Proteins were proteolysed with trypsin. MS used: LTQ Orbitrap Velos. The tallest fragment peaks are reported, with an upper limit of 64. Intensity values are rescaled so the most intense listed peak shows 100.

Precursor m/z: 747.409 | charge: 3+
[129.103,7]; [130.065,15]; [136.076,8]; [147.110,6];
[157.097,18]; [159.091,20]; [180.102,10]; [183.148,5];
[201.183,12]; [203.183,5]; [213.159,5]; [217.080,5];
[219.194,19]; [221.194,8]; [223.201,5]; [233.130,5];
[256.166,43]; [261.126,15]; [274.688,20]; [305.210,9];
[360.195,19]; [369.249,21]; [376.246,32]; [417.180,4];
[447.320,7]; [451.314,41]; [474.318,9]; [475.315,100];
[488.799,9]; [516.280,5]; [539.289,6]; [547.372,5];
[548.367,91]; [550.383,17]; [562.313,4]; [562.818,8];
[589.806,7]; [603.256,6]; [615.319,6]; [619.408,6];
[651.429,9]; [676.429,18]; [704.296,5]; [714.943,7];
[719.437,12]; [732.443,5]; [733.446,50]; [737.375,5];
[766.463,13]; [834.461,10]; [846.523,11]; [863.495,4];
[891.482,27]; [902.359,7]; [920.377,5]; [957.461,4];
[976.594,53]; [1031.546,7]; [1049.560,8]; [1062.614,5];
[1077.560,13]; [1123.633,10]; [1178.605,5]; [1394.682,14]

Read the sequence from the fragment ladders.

At charge 3+, a precursor m/z of 747.409 gives a neutral mass of 2239.205 Da.

We read the y series from the C-terminus, starting from water plus a proton (19.018):
y1 451.314: +432.296 = K(+304.21)
y2 548.367: +97.053 = P
y3 619.408: +71.041 = A
y4 676.429: +57.021 = G
y5 733.446: +57.017 = G
y6 846.523: +113.077 = L/I
y8 1062.614: +216.091 = tentatively D + T, or E + S, order unknown
Mass difference, last y ion to MH+: 1177.60 = unidentified residues

The b series is read from the N-terminus and starts from a proton (1.007):
b1 376.246: +375.239 = A with the terminal +304.21
b2 475.315: +99.069 = V
b4 719.437: +244.122 = tentatively F + P, or L/I + M, order unknown
b5 834.461: +115.024 = perhaps D
b6 891.482: +57.021 = G
b7 1077.560: +186.078 = W
b8 1178.605: +101.045 = T
b10 1394.682: +216.077 = tentatively D + T, or E + S, order unknown

Partial sequence: [iTRAQ8plex]-AV<244.122><115.024>GWT<216.077>LGGAPK[iTRAQ8plex]. L is written for L/I.

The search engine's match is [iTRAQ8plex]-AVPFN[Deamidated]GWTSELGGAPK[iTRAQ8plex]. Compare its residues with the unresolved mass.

The gap of 244.122 is PF, calculated 244.121.
The gap of 115.024 is N[Deamidated], calculated 115.027.
The gap of 216.077 is SE, calculated 216.075.
Peptide mass: 2239.210 Da (calculated).

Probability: 0.99
Fragment ions: imm. W 159.091, int. SE 217.080, y2++ 274.688, tag ion 305.210, b1 376.246, a2 447.320, y1 451.314, b2 475.315, y2 548.367, int. PFN[Deamidated]GW 603.256, y3 619.408, y4 676.429, int. PFN[Deamidated]GWT 704.296, b4 719.437, y5 733.446, b5 834.461, y6 846.523, b6 891.482, a7 1049.560, y8 1062.614, b7 1077.560, b8 1178.605, b10 1394.682